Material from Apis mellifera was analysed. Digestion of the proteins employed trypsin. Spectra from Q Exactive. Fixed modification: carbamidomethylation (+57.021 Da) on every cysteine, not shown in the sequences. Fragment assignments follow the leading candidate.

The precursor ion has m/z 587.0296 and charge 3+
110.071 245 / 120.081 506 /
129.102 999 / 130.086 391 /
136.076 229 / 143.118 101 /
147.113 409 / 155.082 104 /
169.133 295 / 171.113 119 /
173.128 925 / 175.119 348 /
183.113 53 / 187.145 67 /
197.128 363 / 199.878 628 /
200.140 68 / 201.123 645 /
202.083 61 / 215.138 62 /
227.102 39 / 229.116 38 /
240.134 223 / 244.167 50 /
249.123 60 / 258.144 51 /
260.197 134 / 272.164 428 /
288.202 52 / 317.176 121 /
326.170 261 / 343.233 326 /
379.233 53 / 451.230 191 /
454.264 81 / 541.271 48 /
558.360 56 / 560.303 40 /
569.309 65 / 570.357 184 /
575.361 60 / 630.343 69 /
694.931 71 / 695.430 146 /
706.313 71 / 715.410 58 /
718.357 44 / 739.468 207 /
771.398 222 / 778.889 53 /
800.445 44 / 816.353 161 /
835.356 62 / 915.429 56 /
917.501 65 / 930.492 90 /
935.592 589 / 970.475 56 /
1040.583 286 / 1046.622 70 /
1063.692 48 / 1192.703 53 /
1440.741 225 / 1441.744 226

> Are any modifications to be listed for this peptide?
Modifications to report: none.

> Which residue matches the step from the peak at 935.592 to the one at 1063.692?
The difference is 128.100, which corresponds to lysine (K), residue mass 128.095.

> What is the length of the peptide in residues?
17 residues.

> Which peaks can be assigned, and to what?
129.102 (y1-18); 173.128 (a2); 201.123 (b2); 935.592 (y9); 272.164 (b3); 147.113 (y1); 130.086 (y1-17); 343.233 (y3); 326.170 (internal PVE); 739.468 (y7); 454.264 (internal PVEK); 694.931 (y13^2); 183.113 (b2-18); 244.167 (a3); 1063.692 (y10)

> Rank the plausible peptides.
* TVAVPVEKPVPVTVPVK [confident]

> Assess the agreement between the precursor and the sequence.
Theoretical m/z = 587.0291, thus error = +0.8 ppm.

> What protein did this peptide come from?
Cuticular protein precursor (409002, A0A7M6UWI2), residues 105 to 121.

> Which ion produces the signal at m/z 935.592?
Ion: y9. m/z: 935.592. Corresponds to the last 9 residues (PVPVTVPVK), charge 1+.

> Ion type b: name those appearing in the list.
b2 and b3.